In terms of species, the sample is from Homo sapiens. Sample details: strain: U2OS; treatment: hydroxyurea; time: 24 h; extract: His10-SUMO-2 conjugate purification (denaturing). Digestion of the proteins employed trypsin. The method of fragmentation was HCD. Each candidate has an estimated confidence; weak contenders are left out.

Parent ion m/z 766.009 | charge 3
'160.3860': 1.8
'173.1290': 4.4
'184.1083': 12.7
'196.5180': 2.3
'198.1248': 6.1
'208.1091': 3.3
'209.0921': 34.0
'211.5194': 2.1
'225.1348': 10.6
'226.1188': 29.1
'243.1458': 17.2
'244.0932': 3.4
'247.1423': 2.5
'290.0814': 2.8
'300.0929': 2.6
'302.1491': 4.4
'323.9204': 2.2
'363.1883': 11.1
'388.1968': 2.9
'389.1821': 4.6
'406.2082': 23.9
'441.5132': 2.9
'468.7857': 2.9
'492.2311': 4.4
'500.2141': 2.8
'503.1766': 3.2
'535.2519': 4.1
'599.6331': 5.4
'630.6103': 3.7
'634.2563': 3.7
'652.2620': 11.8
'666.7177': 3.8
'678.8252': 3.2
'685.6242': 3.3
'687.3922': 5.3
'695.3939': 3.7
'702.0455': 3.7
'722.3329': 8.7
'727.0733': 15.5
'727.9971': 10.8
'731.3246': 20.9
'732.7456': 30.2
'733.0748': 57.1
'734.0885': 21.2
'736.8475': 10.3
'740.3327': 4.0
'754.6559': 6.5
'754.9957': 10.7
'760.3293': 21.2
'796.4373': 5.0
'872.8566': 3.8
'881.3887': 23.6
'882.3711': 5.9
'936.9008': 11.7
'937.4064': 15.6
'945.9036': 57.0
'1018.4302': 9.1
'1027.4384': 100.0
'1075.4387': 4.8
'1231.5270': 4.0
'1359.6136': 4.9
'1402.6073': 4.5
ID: NKYEC(cam)EIQASRQHC(cam)ESEK
How sure: 99%
Modified residues: carbamidomethylation on C5 and carbamidomethylation on C14
Elemental formula: C92H146N30O35S2
Labelled peaks: b2-H2O+ (225.1348), b2-NH3+ (226.1188), b2+ (243.1458), internal EC(cam) (290.0814), y3+ (363.1883), b3-H2O+ (388.1968), b3-NH3+ (389.1821), b3+ (406.2082), y4+ (492.2311), b4+ (535.2519), y5-H2O+ (634.2563), y5+ (652.2620), y17+++ (727.9971), y12++ (736.8475), precursor-NH3+++ (760.3293), y14++ (881.3887), y15-H2O++ (936.9008), b7+ (937.4064), y15++ (945.9036), y16-H2O++ (1018.4302), y16++ (1027.4384), y11+ (1359.6136)